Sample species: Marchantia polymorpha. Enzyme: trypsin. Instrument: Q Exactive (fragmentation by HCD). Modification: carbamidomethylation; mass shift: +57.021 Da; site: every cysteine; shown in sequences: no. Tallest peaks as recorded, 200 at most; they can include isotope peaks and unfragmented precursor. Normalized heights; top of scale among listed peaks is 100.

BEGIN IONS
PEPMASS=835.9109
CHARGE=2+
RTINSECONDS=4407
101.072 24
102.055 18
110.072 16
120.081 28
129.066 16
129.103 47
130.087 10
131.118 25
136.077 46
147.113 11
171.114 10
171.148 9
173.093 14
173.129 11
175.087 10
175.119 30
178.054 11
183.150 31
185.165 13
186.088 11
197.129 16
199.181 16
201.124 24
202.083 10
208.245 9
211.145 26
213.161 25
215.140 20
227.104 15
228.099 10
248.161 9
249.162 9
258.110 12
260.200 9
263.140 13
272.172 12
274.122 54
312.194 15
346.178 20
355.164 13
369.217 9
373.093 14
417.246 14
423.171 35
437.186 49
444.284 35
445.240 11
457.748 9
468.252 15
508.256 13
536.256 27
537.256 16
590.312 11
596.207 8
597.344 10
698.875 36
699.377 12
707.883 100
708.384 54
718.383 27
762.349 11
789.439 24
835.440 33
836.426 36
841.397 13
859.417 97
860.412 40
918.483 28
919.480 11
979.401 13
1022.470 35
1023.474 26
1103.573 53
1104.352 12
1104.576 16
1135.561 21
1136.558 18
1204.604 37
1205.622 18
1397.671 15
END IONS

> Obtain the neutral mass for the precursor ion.
Mass (neutral) 1669.807 Da, computed as (m/z − 1.00728) × 2.

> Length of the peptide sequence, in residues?
15 residues long.

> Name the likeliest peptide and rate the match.
ICYVLYPGDASVEGK [99%]

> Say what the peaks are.
147.113 is y1; 590.312 is y6; 859.417 is y9; 1022.470 is y10; 1135.561 is y11; 274.122 is b2; 437.186 is b3; 536.256 is b4; 129.103 is y1-H2O; 130.087 is y1-NH3; 841.397 is y9-H2O; 508.256 is a4; 423.171 is internal-CYV; 102.055 is imm E; 136.077 is imm Y; 537.256 is b4 13C; 1023.474 is y10 13C; 1136.558 is y11 13C
Probable co-eluting peptide: AGEPLTGQEATSLLER [z=2] - 129.066 is b2; 175.119 is y1; 258.110 is b3; 417.246 is y3; 918.483 is y8; 1103.573 is y10